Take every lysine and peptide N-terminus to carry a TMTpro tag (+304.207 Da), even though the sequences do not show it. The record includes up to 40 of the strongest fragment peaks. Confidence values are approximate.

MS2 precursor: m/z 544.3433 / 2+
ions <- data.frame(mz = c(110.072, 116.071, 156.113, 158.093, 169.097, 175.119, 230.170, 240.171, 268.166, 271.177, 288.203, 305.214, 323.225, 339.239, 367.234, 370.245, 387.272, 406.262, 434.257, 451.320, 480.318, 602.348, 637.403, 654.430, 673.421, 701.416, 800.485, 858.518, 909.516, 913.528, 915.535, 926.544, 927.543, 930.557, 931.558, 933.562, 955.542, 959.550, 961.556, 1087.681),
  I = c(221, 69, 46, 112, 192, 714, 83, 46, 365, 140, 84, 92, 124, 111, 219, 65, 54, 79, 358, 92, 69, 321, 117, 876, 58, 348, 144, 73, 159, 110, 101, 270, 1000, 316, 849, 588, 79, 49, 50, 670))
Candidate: EPAVVLR
How sure: 95%
Modified residues: only the fixed ones; Elemental formula: C43[13C]7H87N11[15N]2O13; Error: -0.1 ppm; Intensity explained: 51%; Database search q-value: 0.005; Protein: Collagen alpha-6(VI) chain (COL6A6, A6NMZ7); Location: 740-746; Measured neutral mass: 1086.672 Da; Residues the ladder does not order: P2-A3
Annotation:
m/z 175.119: y1
m/z 288.203: y2
m/z 387.272: y3
m/z 654.430: y6
m/z 434.257: b1
m/z 602.348: b3
m/z 701.416: b4
m/z 800.485: b5
m/z 158.093: y1-NH3
m/z 271.177: y2-NH3
m/z 370.245: y3-NH3
m/z 637.403: y6-NH3
m/z 406.262: a1
m/z 673.421: a4
m/z 1087.681: precursor
m/z 268.166: int PAV
m/z 367.234: int PAVV
m/z 480.318: int PAVVL
m/z 305.214: tag ion

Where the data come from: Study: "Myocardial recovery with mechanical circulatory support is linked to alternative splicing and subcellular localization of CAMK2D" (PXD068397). The biological material was derived from Homo sapiens. Peptides were generated by digestion with trypsin. The experiment used Q Exactive HF-X as its mass spectrometer. Peaks come from MaxQuant's processed lists, in which most multiply charged fragments are given as 1+.